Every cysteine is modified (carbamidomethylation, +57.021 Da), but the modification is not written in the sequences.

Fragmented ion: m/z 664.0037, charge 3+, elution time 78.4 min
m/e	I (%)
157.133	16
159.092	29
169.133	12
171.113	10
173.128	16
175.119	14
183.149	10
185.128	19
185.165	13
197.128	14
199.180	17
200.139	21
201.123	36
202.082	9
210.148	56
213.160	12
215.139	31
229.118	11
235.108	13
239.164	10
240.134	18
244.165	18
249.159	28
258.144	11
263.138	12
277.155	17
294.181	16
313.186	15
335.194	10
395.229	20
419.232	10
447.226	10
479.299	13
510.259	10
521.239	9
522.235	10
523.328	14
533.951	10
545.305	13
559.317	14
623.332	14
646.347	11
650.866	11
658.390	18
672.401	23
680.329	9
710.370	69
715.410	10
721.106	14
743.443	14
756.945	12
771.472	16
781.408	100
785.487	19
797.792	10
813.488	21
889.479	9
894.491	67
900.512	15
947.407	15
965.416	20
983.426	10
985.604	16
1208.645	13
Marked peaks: 294.181 y2 +FK, 395.229 y3 +T, 510.259 y4 +D, 623.332 y5 +L, 710.370 y6 +S, 781.408 y7 +A, 894.491 y8 +L, 1208.645 y12, 277.155 b2 +LY, 983.426 b9, 447.226 b4-H2O, 965.416 b9-H2O, 249.159 a2, 202.082 internal GGS, 240.134 internal GSI-H2O, 258.144 internal GSI, 159.092 Imm-W
Candidate: LYSTWMGGSILASLDTFK
Est. probability: 0.99
Alternative assignments: none close
Modifications: none
Taxon: Drosophila melanogaster
Precursor neutral mass: 1988.989 Da
Order taken from the database: L1-Y2, S3-M6, G7-S9, F17-K18
Another precursor seems to contribute: GGKIGLFGGAGVGKTVLIMELINNVAK/4 at m/z 664.89, with 545.305 y5, 658.390 y6, 771.472 y7, 900.512 y8

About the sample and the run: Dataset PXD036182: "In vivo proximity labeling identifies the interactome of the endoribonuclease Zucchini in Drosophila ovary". The sample is from Drosophila melanogaster. Recorded for this sample: material: ovary; genotype: transgenic Zucchini-TurboID; treatment: bait: Zucchini-TurboID; extract: streptavidin-enriched biotinylated peptides. Proteins were proteolysed with trypsin. How were the spectra acquired? On Orbitrap Eclipse, using HCD.